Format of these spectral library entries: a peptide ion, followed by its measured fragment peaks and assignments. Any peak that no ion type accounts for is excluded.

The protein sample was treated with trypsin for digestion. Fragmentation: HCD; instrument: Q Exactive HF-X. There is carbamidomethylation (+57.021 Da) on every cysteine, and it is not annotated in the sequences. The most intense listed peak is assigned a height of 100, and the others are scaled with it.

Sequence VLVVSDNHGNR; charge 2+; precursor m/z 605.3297
997.496 40 y9
898.427 63 y8
799.354 66 y7
782.329 5 y7-NH3
712.322 13 y6
597.294 18 y5
555.796 16 y10^2+
499.252 42 y9^2+
483.247 8 y4
449.717 23 y8^2+
400.183 15 y7^2+
346.188 10 y3
312.233 36 b3
213.163 100 b2
185.167 62 a2
175.121 6 y1
110.073 6 Imm-H
Confidence in the match: 0.99

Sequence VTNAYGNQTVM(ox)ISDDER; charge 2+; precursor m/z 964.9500
1543.687 42 y13
1526.657 6 y13-NH3
1380.626 92 y12
1363.606 15 y12-NH3
1323.611 20 y11
1316.624 37 y12-CH4SO
1209.551 28 y10
1192.528 10 y10-NH3
1081.499 54 y9
1017.500 21 y9-CH4SO
980.449 41 y8
955.944 5 prec-H2O^2+
949.462 6 b9
932.425 7 b9-NH3
931.440 4 b9-H2O
915.408 8 y16^2+
881.379 80 y7
848.406 14 b8
831.375 12 b8-NH3
830.386 6 b8-H2O
817.378 22 y7-CH4SO
807.867 5 y14^2+
772.347 7 y13^2+
763.827 5 y13-NH3^2+
734.339 40 y6
720.338 10 b7
703.313 11 b7-NH3
621.256 100 y5
606.299 7 b6
589.273 5 b6-NH3
549.276 22 b5
534.225 22 y4
532.249 10 b5-NH3
531.261 9 b5-H2O
521.279 15 a5
450.202 16 int TNAY
419.193 19 y3
406.180 5 int NAYG
386.209 83 b4
368.196 7 b4-H2O
358.212 24 a4
349.155 17 int NAY
315.171 51 b3
304.166 64 y2
297.160 30 b3-H2O
287.139 34 y2-NH3
216.100 10 int TN
201.126 16 b2
186.090 16 int NA
183.116 8 b2-H2O
175.121 20 y1
173.131 12 a2
158.094 12 y1-NH3
136.078 18 Imm-Y
Confidence in the match: 0.99

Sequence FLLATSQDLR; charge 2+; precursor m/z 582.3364
903.503 74 y8
790.417 62 y7
719.379 45 y6
618.329 18 y5
443.251 6 y8-H2O^2+
374.247 10 b3
288.207 32 y2
261.163 69 b2
233.168 100 a2
175.122 14 y1
120.083 72 Imm-F
101.073 8 Imm-Q
Confidence in the match: 0.99